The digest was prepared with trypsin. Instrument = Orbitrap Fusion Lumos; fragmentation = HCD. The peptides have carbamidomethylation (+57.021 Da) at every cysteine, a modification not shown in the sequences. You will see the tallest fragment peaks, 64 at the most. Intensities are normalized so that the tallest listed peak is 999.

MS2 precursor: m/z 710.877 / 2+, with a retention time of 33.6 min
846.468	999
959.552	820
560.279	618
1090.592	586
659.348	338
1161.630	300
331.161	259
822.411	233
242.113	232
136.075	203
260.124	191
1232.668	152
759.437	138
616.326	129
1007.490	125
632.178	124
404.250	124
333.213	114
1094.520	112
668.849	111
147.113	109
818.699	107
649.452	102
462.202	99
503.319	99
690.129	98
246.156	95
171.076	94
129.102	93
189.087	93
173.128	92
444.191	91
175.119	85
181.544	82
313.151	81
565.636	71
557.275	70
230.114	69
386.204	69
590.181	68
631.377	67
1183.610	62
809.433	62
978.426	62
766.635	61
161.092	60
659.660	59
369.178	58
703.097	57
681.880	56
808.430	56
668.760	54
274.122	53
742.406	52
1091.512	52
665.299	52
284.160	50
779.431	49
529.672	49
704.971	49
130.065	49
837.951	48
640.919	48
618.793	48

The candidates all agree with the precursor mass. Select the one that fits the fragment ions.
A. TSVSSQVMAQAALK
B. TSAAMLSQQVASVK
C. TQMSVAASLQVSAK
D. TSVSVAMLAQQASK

B, i.e. TSAAMLSQQVASVK. Match counts for b and y ions: 4 for A, 15 for B, 3 for C and 3 for D.

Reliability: near certain
What each peak is: 147.113 -> y1, 333.213 -> y3, 404.250 -> y4, 503.319 -> y5, 631.377 -> y6, 759.437 -> y7, 846.468 -> y8, 959.552 -> y9, 1090.592 -> y10, 1161.630 -> y11, 1232.668 -> y12, 189.087 -> b2, 260.124 -> b3, 331.161 -> b4, 462.202 -> b5, 129.102 -> y1-H2O, 742.406 -> y7-NH3, 171.076 -> b2-H2O, 242.113 -> b3-H2O, 313.151 -> b4-H2O, 444.191 -> b5-H2O, 557.275 -> b6-H2O, 161.092 -> a2, 230.114 -> int. SAA, 274.122 -> int. AAM, 386.204 -> int. QVAS